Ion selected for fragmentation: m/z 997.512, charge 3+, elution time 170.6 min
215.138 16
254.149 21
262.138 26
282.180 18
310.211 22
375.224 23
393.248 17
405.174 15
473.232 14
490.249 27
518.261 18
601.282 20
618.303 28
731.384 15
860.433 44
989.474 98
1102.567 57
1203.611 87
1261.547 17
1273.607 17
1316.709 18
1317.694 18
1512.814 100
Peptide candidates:
1) GTITYYTSFYPALPVLTLEEIQDLDK	90%
Modified residues: none; Chemical formula: C140H212N28O44; Share of listed intensity explained: 88%; Bond coverage: 11 of 25; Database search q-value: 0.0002; Source protein: Tricalbin-1 (TCB1, Q12466); Order not shown by the fragments: G1-L13, P14-V15, D25-K26
Fragment assignments: 1512.814 y13; 989.474 y8; 1203.611 y10; 1102.567 y9; 860.433 y7; 618.303 y5; 490.249 y4; 262.138 y2; 375.224 y3; 310.211 internal LPV; 254.149 b3-H2O; 601.282 y5-NH3; 1316.709 y11; 518.261 b5-H2O; 282.180 internal PAL; 215.138 internal TI; 731.384 y6; 473.232 y4-NH3

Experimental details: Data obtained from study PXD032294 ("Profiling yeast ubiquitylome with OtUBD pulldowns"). The sample was obtained from Saccharomyces cerevisiae. The sample: material: whole cell lysate, affinity pulldown eluate; medium: YPD; time: mid-exponential phase. Enzymatic digestion was performed using trypsin. Run on Q Exactive.